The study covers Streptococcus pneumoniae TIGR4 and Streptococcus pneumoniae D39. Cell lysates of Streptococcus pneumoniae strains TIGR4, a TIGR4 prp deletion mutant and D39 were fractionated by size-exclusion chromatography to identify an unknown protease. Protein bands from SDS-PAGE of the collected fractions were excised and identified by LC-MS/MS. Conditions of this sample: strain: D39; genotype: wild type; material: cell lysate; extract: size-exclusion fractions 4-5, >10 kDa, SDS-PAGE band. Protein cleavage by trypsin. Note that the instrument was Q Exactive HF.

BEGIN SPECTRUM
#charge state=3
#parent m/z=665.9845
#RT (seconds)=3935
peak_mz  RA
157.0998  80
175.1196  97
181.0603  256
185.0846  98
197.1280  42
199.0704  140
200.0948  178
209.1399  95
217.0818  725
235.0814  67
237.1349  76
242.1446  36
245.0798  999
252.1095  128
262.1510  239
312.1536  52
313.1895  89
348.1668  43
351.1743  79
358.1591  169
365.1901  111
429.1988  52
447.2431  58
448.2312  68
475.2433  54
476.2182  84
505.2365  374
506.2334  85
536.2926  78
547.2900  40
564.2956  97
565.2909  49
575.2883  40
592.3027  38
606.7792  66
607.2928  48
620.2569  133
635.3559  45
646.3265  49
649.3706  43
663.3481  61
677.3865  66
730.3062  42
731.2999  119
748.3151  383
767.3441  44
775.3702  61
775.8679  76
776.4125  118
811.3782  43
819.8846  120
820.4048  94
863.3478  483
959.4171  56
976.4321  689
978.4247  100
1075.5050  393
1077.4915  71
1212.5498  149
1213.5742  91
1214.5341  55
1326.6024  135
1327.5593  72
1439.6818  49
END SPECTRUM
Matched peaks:
175.1196,y1
209.1399,internal HV-CO
217.0818,a2
237.1349,internal HV
245.0798,b2
252.1095,internal NH
262.1510,y2
313.1895,internal LAQ
351.1743,internal NHV
358.1591,b3
365.1901,internal LNH
429.1988,b4
505.2365,y4
606.7792,y10++
620.2569,y5
730.3062,y6-H2O
731.2999,y6-NH3
748.3151,y6
767.3441,b7-NH3
775.3702,y13-H2O++
775.8679,y13-NH3++
811.3782,y14-NH3++
819.8846,y14++
863.3478,y7
959.4171,y8-NH3
976.4321,y8
1075.5050,y9
1212.5498,y10
1326.6024,y11
1439.6818,y12
Leading candidate: DELAQLNHVIDQDNESR (confidence 99%)
Formula: C81H130N26O33; Error: +1.2 ppm; Intensity explained: 71%; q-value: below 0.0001; Protein: Elongation factor Ts (tsf, Q04HW4); Protein positions: 204-220; Protein's organism: Streptococcus pneumoniae; Precursor neutral mass: 1994.932 Da; Order not fixed by the main ion series: D1-E2, N14-E15